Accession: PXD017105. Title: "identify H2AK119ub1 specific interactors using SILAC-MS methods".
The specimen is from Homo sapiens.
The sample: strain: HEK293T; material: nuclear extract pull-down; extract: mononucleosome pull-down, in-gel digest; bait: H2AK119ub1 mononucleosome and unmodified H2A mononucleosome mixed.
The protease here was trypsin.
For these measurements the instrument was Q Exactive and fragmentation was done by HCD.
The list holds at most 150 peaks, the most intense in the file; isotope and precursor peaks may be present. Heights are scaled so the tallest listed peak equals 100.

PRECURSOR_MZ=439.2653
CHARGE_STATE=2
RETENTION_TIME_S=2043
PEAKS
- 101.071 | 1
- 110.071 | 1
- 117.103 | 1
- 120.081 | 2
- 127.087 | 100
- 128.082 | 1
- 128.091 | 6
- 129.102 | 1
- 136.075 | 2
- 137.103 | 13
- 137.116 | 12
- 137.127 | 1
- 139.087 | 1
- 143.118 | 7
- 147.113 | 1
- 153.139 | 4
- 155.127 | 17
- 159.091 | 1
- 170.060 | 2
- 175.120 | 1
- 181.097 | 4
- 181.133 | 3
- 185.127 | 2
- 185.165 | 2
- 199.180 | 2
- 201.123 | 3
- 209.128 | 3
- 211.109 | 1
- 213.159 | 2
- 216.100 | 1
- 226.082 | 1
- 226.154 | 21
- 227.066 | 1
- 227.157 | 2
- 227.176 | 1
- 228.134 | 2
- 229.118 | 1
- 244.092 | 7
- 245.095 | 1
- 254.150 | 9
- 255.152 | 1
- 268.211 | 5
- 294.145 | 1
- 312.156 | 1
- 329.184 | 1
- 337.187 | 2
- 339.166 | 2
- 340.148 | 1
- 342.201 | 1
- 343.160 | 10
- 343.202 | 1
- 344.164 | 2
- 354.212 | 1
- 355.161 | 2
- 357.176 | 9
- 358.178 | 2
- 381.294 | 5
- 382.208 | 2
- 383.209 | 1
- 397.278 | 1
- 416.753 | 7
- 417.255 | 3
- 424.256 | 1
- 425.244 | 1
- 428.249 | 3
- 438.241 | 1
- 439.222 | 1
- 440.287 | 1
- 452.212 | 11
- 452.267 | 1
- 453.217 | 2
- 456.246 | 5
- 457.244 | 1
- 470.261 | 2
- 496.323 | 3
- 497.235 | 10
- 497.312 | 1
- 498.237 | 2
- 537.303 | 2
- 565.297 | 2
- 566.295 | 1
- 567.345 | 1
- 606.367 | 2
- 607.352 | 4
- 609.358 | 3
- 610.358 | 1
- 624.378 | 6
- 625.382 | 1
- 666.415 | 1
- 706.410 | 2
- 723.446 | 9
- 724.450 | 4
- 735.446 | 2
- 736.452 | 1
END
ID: SR[+10.0083]QDLLK[+8.0142], confident
Molecular formula: C24[13C]12H66N6[15N]6O12; Matched intensity: 31%; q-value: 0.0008; Source protein: Intron Large complex component GCFC2 (GCFC2, P16383); Residues: 602-608; Protein's organism: Homo sapiens
Peak identities: 101.071: immonium Q | 137.116: y1-H2O | 155.127: y1 | 226.154: a2 | 227.157: a2 isotope | 254.150: b2 | 255.152: b2 isotope | 268.211: y2 | 342.201: DLL internal | 354.212: a3 | 357.176: QDL internal | 358.178: QDL internal isotope | 381.294: y3 | 382.208: b3 | 383.209: b3 isotope | 470.261: QDLL internal | 496.323: y4 | 497.235: b4 | 498.237: b4 isotope | 606.367: y5-H2O | 607.352: y5-NH3 | 624.378: y5 | 625.382: y5 isotope